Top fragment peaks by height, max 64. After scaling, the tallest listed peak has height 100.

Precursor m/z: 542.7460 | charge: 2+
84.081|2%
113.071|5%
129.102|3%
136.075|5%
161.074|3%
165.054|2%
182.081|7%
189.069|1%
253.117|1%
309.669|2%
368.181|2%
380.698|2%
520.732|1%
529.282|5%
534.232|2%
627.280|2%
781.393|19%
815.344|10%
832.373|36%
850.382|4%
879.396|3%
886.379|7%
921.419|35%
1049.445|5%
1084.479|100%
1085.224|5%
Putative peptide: GMDRRTDAY, probability 99%
PTMs: none
Calculated mass: 1083.4767 Da
Precursor error: +0.6 ppm
Intensity explained: 74%
Bonds covered: 4 of 8
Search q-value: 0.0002
Taxon: Homo sapiens
Observed mass: 1083.477 Da
Peak identities: p at 1084.479, b7 at 832.373, y6 at 781.393, b7-NH3 at 815.344, y1 at 182.081, b8-NH3 at 886.379, Y immonium at 136.075, int DRRT at 529.282, y7-NH3 at 879.396, a2 at 161.074, p-NH3++ at 534.232, b2 at 189.069, y2 at 253.117

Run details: The sample was taken from Homo sapiens. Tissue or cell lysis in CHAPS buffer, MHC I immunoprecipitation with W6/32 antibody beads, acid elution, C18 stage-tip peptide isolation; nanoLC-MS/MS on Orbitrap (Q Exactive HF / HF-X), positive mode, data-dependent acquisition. Recorded for this sample: extract: MHC class I immunoprecipitated peptides. Sample preparation did not include digestion with a protease.